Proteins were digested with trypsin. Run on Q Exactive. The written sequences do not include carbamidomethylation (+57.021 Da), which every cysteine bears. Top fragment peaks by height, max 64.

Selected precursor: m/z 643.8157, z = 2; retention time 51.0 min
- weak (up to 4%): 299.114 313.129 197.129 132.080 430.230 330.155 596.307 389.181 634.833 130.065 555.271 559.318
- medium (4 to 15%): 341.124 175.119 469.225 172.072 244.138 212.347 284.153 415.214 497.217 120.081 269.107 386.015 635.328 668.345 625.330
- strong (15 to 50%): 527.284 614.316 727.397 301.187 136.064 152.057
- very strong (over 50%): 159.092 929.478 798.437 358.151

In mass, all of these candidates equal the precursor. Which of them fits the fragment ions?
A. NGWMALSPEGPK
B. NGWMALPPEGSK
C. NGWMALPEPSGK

It's A: NGWMALSPEGPK.

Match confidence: 0.99
Labelled peaks: 159.092: immonium W | 929.478: y9 | 798.437: y8 | 358.151: b3 | 527.284: y5 | 614.316: y6 | 727.397: y7 | 301.187: y3 | 341.124: b3-NH3 | 172.072: b2 | 430.230: y4 | 330.155: a3 | 596.307: y6-H2O